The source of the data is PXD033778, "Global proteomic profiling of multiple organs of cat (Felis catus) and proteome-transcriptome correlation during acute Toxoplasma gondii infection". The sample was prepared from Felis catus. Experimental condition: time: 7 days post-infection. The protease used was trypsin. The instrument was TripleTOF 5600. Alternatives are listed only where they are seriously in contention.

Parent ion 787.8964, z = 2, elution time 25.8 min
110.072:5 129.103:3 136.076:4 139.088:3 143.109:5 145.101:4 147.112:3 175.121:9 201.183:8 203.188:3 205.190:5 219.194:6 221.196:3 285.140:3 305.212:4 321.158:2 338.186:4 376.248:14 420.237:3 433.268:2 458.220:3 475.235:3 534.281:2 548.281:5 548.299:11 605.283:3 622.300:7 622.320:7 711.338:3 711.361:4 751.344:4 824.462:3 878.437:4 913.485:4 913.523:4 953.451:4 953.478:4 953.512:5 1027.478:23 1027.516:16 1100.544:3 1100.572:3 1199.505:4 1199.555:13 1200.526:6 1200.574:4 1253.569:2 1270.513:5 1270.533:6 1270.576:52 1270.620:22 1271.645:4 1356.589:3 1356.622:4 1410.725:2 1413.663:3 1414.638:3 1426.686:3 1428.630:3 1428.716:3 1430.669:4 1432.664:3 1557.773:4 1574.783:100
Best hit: (itraq8)-AGDYIEFHYR
Probability correct: 99%
PTMs: an iTRAQ 8-plex tag on the N-terminus | Elemental formula: C66[13C]7H103N18[15N]O20 | Monoisotopic mass: 1573.7832 Da | Protein: Complement C3 (C3, A0ABI8ASK7) | Position in protein: 1173-1182 | Taxon: Felis catus | Precursor neutral mass: 1573.778 Da
Labelled peaks:
Imm-H	110.07
Imm-Y	136.08
y1	175.12
intact tag	305.21
y2-NH3	321.16
y2	338.19
b1	376.25
b2	433.27
y3-NH3	458.22
y3	475.24
b3	548.30
y4-NH3	605.28
y4	622.30
b4	711.36
y5	751.34
b5	824.46
b6	953.48
y7	1027.52
b7	1100.54
y9	1199.56
parent	1574.78